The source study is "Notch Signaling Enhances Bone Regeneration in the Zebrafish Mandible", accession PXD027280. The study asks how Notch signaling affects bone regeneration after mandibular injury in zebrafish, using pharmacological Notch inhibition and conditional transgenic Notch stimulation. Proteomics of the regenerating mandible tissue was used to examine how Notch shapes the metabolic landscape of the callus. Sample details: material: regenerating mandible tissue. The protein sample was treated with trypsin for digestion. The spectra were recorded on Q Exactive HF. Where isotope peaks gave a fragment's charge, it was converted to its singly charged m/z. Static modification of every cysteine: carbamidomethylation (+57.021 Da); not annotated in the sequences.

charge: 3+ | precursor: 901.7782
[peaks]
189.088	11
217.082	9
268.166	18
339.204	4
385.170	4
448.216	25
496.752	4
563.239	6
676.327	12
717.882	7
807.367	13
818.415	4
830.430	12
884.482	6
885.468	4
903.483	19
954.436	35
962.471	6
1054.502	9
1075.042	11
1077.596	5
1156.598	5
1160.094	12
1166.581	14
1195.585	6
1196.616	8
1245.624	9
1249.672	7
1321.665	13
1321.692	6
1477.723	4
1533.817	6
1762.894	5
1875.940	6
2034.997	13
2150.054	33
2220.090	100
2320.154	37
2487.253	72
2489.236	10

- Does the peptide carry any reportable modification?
  No modifications to list.

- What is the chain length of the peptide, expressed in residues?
  Residues: 24.

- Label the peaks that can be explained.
  - a2, 189.088
- b2, 217.082
- int PAV, 268.166
- int PAVA, 339.204
- b4, 385.170
- y4, 448.216
- y5, 563.239
- y6, 676.327
- y7, 807.367
- y8, 954.436
- y18²⁺, 1075.042
- y20²⁺, 1160.094
- y10, 1166.581
- y21²⁺, 1195.585
- y13, 1477.723
- y17, 2034.997
- y19, 2220.090
- y22, 2487.253

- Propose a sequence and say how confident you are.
  SEPAVANCIQRPVDLVFMLDGSER
Confidence: 99%

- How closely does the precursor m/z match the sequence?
  Calculated m/z 901.7792 implies an error of -1.1 ppm.